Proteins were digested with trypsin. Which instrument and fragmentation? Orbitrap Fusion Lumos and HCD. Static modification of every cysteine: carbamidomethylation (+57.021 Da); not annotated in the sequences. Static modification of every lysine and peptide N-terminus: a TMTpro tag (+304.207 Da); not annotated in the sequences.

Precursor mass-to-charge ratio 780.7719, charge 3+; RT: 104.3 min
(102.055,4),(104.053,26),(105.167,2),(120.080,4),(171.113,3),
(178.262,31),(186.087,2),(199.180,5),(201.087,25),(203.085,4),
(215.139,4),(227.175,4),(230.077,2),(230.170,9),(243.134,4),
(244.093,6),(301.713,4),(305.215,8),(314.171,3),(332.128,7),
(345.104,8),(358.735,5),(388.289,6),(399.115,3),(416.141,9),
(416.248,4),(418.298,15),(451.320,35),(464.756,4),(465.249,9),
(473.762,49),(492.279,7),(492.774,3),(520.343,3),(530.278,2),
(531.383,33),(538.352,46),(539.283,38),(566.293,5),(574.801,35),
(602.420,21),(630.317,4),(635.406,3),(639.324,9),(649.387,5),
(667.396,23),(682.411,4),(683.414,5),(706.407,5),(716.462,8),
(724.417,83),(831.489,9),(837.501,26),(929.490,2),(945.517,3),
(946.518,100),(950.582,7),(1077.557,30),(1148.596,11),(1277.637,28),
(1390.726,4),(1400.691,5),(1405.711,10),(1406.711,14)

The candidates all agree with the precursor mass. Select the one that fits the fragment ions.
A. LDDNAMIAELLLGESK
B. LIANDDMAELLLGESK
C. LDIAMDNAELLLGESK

Result: B, LIANDDMAELLLGESK. Matching b and y ions: 11 for A, 16 for B and 11 for C.

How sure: confident
Peak annotations: 102.055 E immonium, 104.053 M immonium, 171.113 internal LG, 186.087 internal AN, 199.180 internal LL-CO, 201.087 internal AE, 203.085 internal MA, 215.139 internal EL-CO, 227.175 internal LL, 230.077 internal ND, 243.134 internal EL, 305.215 intact tag, 314.171 internal AEL, 332.128 internal MAE, 345.104 internal NDD, 416.141 internal ANDD, 418.298 b1, 451.320 y1, 520.343 y2-H2O, 531.383 b2, 538.352 y2, 602.420 b3, 649.387 y3-H2O, 667.396 y3, 706.407 y4-H2O, 716.462 b4, 724.417 y4, 831.489 b5, 837.501 y5, 929.490 b6-NH3, 946.518 b6, 950.582 y6, 1077.557 b7, 1148.596 b8, 1277.637 b9, 1390.726 b10